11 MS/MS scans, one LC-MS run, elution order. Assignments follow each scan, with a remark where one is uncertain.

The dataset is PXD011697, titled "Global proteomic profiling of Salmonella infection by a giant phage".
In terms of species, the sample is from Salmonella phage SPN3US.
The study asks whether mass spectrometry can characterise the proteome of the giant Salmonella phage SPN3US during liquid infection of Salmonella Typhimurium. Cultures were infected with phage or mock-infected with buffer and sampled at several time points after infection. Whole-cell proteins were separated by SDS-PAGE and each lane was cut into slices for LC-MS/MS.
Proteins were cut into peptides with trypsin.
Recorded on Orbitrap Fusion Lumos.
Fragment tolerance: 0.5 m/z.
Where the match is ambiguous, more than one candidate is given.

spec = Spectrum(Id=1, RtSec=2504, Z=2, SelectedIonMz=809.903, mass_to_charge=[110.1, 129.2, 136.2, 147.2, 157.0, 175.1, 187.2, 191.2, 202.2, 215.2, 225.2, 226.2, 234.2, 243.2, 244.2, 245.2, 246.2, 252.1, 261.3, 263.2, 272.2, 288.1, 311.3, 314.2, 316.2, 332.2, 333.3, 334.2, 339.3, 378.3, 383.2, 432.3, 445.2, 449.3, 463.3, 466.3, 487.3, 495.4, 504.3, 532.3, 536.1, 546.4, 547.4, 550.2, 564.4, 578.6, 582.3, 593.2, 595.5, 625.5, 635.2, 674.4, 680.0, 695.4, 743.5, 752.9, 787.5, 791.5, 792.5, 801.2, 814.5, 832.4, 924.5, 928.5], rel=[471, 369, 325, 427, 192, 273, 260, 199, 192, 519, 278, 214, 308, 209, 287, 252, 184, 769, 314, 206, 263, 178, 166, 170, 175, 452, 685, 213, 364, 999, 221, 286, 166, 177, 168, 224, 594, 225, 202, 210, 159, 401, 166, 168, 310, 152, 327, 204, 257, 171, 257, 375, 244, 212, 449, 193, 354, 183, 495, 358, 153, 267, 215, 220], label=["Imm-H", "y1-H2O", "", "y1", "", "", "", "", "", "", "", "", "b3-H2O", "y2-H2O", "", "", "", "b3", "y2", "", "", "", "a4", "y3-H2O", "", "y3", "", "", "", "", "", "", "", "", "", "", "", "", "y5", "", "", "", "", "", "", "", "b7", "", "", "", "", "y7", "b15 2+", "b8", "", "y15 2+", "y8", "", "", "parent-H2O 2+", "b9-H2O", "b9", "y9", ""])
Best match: GGHSGGEIHLGLGN(+0.98)ANK
Estimated confidence: 0.95
Alternatives: none close

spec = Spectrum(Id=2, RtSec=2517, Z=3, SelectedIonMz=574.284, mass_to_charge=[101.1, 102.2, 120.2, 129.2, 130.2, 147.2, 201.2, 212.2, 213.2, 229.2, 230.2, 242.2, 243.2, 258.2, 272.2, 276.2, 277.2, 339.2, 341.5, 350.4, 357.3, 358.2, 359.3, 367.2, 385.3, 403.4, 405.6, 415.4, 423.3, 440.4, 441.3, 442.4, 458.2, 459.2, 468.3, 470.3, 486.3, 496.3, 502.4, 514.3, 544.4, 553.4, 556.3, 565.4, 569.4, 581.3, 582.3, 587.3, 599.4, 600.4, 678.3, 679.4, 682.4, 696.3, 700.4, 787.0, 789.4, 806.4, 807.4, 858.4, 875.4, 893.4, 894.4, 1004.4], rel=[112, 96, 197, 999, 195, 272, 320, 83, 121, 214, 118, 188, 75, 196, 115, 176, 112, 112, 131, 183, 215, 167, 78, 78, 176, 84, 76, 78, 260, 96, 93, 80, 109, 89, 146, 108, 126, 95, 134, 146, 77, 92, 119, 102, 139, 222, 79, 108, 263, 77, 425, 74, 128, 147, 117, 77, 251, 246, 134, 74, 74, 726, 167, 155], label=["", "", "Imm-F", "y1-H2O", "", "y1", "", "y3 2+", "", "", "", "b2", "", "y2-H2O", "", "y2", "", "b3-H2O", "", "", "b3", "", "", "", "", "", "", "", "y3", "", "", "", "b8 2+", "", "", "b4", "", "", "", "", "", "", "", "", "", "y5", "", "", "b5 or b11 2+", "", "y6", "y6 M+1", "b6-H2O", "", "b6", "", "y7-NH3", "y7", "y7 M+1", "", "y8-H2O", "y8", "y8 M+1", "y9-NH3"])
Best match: LKDLETQSQD(-18.01)GTFEK
Estimated confidence: 0.55
Alternatives: LKDLETQS(-18.01)QDGTFEK (confidence 0.15); other (confidence 0.30)

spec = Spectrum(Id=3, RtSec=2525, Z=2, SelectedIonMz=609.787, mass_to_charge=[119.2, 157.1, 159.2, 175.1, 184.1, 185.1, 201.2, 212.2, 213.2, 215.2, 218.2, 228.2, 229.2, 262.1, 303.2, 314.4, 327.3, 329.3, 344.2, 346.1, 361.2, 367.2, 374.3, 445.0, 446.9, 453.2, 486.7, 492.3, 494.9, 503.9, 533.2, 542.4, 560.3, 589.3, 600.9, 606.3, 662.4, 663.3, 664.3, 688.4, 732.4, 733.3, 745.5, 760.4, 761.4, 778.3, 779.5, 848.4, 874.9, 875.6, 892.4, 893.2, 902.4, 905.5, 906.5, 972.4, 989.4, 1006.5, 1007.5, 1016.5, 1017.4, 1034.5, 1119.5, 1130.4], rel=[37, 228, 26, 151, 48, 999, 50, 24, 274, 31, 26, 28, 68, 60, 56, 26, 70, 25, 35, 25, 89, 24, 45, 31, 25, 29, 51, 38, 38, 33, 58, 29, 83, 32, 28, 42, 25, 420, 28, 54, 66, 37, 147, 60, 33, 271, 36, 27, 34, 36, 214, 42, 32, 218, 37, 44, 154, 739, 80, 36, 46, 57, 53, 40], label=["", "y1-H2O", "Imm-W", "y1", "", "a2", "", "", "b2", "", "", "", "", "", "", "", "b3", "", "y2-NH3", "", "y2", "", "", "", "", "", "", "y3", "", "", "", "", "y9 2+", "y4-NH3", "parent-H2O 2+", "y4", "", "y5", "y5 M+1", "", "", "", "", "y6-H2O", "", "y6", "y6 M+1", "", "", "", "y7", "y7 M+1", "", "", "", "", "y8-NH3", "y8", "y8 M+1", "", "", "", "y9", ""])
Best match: VINNN(+0.98)GNMWR
Estimated confidence: 0.85
Alternatives: VINNNGDMWR (confidence 0.15)

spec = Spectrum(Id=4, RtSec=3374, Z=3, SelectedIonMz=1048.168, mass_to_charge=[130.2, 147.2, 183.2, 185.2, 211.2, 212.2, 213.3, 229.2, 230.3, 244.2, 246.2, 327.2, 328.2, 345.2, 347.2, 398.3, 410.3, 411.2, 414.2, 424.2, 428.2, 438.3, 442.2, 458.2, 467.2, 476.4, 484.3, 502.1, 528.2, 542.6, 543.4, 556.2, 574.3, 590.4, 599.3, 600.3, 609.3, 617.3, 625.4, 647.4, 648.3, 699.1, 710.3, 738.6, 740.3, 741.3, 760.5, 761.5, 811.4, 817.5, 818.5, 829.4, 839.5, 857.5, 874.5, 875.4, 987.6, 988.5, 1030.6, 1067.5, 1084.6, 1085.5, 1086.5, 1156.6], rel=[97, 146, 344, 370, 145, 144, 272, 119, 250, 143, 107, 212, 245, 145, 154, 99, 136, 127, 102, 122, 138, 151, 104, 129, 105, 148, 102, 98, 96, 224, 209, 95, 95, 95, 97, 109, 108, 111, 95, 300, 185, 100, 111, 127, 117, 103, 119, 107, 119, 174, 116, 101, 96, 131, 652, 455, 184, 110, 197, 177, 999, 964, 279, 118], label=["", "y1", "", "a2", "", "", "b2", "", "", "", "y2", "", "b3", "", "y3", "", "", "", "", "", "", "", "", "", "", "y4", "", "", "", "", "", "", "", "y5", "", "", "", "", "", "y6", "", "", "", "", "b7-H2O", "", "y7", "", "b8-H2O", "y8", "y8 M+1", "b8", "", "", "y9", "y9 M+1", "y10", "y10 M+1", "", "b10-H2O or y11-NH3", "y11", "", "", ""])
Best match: IVDSNNN(+0.98)AQQNNTQTQDTAPLGGLGNETVK
Estimated confidence: 0.40
Alternatives: IVDSN(+0.98)NNAQQNNTQTQDTAPLGGLGNETVK (confidence 0.20); IVDSNN(+0.98)NAQQNNTQTQDTAPLGGLGNETVK (confidence 0.20); IVDSNNNAQQNNTQTQDTAPLGGLGN(+0.98)ETVK (confidence 0.05); other (confidence 0.15)

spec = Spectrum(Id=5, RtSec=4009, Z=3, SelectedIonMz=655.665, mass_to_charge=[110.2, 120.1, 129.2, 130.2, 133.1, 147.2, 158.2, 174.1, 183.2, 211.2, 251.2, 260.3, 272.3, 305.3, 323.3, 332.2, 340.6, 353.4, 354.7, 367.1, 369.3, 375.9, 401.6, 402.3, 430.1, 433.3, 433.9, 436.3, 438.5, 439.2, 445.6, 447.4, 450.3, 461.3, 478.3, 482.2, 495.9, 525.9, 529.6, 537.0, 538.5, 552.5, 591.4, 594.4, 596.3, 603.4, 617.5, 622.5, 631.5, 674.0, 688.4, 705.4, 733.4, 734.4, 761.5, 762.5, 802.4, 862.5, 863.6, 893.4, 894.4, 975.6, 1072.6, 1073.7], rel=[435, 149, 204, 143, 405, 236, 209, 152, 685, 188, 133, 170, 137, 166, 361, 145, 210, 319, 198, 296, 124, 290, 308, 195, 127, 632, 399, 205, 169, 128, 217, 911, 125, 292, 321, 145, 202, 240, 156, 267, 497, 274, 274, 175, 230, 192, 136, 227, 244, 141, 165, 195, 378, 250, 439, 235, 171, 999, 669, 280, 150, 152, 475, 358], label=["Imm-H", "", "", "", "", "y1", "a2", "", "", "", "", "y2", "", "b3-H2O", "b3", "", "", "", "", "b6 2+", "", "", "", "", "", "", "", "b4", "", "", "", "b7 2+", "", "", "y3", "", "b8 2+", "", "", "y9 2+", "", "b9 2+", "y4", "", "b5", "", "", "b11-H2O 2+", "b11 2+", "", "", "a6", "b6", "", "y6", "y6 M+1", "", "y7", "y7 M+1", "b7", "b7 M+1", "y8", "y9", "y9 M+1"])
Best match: NAHIC(+57.02)HC(+57.02)PITGLIW(+31.99)IK
Estimated confidence: 0.90
Alternatives: none close

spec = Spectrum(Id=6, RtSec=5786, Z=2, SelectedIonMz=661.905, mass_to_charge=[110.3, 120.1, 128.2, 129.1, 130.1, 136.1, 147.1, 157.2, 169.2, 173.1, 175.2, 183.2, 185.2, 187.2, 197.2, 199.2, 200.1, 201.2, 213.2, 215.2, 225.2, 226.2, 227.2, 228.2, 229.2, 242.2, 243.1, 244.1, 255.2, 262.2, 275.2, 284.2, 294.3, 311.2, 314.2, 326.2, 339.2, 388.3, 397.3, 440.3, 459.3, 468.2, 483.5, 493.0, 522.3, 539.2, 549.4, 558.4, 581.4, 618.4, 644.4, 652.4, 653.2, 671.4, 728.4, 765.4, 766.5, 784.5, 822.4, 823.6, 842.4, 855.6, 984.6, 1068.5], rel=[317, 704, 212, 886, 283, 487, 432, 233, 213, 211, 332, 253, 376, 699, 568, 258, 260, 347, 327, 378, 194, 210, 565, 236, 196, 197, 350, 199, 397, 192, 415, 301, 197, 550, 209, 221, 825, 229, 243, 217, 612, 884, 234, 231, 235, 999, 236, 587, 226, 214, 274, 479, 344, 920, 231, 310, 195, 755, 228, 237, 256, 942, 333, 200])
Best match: no reliable match

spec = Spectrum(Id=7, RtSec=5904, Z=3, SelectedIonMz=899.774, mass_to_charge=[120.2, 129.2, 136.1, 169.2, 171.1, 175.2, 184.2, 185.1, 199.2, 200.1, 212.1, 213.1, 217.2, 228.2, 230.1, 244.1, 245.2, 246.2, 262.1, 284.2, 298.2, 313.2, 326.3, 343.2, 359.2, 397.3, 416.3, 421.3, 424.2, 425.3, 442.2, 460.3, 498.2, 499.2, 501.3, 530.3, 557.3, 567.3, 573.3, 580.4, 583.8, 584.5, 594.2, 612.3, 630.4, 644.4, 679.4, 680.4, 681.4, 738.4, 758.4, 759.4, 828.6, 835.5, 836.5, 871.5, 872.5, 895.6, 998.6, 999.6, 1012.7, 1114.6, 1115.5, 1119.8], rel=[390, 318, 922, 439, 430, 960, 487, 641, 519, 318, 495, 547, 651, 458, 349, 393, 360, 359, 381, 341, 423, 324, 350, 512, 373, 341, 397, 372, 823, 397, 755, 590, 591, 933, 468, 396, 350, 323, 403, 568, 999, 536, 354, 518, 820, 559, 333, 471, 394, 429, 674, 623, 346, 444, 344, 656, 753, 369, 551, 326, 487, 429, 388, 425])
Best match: no reliable match

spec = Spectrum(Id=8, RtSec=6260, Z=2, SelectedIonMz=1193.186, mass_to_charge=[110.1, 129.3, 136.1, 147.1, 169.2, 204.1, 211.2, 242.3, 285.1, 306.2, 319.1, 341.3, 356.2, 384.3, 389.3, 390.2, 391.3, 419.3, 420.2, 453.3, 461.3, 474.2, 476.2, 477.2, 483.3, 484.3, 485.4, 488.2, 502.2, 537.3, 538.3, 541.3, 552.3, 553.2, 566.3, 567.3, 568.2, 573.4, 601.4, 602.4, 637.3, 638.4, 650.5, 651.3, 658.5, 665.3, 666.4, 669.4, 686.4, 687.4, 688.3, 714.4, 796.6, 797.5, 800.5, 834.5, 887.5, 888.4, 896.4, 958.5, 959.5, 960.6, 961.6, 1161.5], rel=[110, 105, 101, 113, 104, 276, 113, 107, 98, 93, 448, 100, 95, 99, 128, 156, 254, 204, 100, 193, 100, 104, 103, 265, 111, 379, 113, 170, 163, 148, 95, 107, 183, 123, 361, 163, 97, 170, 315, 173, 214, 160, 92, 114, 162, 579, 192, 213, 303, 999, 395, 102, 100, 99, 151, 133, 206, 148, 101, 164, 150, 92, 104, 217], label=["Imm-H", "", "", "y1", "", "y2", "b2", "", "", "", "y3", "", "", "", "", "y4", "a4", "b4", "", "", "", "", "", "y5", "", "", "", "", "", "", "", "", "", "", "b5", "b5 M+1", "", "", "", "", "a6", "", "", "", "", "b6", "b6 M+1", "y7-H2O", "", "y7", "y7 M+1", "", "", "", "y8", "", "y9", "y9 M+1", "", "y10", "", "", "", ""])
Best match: LPAHM(+15.99)VPVVLLQLASLPLSAN(+0.98)GK
Estimated confidence: 0.95
Alternatives: none close

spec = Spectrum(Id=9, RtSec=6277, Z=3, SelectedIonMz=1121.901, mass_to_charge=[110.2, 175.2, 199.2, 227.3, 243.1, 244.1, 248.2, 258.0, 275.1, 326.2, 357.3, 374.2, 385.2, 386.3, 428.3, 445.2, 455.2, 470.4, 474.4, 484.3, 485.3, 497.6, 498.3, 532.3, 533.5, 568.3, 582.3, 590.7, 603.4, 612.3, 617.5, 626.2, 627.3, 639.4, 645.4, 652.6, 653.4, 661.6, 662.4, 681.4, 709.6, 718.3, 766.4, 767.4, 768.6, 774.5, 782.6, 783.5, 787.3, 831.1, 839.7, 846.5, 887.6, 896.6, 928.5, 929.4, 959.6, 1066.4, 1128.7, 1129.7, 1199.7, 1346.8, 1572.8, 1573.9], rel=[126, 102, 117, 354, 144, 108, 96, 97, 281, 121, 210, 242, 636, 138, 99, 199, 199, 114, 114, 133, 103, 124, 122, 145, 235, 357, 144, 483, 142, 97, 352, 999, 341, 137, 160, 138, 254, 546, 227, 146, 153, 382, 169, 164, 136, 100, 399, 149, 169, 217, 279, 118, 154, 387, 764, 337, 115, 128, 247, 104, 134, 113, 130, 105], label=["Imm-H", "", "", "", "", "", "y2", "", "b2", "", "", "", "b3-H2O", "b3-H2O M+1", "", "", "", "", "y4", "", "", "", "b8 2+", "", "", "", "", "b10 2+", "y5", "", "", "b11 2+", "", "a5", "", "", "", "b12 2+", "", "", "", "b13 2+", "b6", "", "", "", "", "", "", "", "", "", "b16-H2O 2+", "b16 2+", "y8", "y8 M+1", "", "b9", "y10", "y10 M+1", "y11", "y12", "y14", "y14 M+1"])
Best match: HHQTYVNN(+0.98)ANAALENLPEFASLPVEELITK
Estimated confidence: 0.35
Alternatives: HHQTYVN(+0.98)NANAALENLPEFASLPVEELITK (confidence 0.30); HHQ(+0.98)TYVNNANAALENLPEFASLPVEELITK (confidence 0.20)

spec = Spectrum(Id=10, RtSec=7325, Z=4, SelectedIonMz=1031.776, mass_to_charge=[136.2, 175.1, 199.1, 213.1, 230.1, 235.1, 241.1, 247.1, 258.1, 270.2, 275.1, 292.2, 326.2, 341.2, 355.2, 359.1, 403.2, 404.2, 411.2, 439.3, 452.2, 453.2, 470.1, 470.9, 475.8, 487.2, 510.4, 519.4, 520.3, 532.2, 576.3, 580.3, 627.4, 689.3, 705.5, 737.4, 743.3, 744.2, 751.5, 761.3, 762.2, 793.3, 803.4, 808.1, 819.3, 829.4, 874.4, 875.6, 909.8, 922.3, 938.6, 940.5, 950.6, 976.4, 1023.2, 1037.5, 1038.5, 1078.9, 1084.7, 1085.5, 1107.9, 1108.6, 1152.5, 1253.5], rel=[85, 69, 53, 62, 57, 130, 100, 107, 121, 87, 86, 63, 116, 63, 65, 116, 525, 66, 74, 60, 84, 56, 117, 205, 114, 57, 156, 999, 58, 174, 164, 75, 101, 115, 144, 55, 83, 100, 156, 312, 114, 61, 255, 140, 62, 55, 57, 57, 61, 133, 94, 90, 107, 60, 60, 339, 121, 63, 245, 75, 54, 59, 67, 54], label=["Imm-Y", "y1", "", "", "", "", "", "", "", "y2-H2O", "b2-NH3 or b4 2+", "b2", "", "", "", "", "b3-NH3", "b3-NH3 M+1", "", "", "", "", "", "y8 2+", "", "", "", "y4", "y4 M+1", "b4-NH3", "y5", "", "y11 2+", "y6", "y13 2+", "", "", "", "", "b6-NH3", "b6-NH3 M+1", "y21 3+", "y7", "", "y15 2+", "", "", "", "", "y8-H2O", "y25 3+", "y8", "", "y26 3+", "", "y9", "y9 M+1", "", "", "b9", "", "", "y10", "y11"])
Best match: QYQENDLPD(-18.01)LIALHDRPFLLILDGVTDPHNLGAC(+57.02)LR
Estimated confidence: 0.20
Alternatives: QYQENDLPDLIALHD(-18.01)RPFLLILDGVTDPHNLGAC(+57.02)LR (confidence 0.20); QYQENDLPDLIALHDRPFLLILD(-18.01)GVTDPHNLGAC(+57.02)LR (confidence 0.15); QYQEND(-18.01)LPDLIALHDRPFLLILDGVTDPHNLGAC(+57.02)LR (confidence 0.15); other (confidence 0.30)

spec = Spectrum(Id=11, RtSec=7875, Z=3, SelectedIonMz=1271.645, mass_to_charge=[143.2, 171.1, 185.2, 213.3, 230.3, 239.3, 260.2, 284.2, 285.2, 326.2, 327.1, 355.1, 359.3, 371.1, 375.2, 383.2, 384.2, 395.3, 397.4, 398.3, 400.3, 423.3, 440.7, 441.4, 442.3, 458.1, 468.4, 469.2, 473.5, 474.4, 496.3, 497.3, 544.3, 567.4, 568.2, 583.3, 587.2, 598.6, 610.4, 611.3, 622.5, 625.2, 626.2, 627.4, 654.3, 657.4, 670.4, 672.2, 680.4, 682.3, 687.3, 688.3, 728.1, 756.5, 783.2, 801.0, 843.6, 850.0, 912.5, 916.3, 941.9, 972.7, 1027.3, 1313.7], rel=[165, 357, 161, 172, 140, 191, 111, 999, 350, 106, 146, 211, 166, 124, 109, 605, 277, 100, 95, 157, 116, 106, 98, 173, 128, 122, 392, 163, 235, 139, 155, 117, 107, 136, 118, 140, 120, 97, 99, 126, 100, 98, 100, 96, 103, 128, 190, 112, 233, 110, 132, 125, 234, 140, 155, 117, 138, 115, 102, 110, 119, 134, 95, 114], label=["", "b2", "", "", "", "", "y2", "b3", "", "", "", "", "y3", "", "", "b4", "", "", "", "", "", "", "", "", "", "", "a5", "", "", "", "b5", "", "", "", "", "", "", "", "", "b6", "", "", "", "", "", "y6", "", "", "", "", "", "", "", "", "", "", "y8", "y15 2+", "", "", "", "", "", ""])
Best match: AVIVLDENDNVIFSQLVDEITHEPDYDAALNVLK as its M+1 isotope
Estimated confidence: 0.65
Alternatives: AVIVLDEN(+0.98)DNVIFSQLVDEITHEPDYDAALNVLK (confidence 0.05); AVIVLDENDN(+0.98)VIFSQLVDEITHEPDYDAALNVLK (confidence 0.05); other (confidence 0.25)